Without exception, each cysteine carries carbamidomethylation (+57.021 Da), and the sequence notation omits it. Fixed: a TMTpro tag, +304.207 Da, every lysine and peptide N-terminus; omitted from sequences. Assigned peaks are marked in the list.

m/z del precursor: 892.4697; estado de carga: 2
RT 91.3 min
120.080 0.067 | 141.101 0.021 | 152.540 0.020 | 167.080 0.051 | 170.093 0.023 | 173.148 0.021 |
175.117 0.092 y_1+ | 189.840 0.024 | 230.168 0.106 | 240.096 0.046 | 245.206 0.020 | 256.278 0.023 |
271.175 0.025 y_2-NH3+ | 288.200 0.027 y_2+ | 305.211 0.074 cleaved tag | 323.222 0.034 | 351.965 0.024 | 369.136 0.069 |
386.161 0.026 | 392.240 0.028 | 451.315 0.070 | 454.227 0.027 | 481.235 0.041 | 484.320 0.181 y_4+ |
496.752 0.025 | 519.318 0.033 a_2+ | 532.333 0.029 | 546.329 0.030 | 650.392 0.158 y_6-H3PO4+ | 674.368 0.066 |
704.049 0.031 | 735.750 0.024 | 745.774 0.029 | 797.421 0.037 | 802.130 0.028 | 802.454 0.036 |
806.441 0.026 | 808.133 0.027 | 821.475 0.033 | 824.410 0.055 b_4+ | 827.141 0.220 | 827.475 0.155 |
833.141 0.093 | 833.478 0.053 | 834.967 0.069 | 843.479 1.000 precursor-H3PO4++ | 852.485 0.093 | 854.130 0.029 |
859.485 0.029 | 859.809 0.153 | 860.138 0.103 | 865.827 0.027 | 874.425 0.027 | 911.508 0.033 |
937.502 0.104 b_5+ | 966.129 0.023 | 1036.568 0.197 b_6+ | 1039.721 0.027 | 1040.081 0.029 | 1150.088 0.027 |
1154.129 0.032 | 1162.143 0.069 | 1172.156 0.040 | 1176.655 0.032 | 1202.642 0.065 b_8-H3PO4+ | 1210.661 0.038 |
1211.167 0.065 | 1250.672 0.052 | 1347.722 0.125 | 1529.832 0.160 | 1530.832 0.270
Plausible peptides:
1. NQNYLVPS(ph)PVLR	99%
Modified residues: phosphorylation on S8
Molecular formula: C71[13C]7H128N19[15N]2O24P
Calculated monoisotopic mass: 1782.9354 Da
Precursor error: -5.9 ppm
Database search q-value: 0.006
Order not shown by the fragments: N1-Y4, P7-S8, P9-V10

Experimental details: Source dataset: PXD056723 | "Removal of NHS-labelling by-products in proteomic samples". The study covers Homo sapiens and Bos taurus. Tryptic digests labelled with TMTpro, quenched/treated with Tris, hydroxylamine or methylamine (or methanol, ammonium hydroxide for protein mix, 3 h); channels pooled and phosphopeptides enriched with magnetic Zr IMAC beads; LC-MS/MS on Orbitrap Ascend. Sample conditions: strain: Expi293; material: cell line tryptic peptides; treatment: pooled quench conditions; extract: phosphopeptide enriched (Zr IMAC); pooled channels: Tris, hydroxylamine, methylamine quench. Enzyme used for proteolysis: trypsin. These are HCD spectra acquired on Orbitrap Ascend.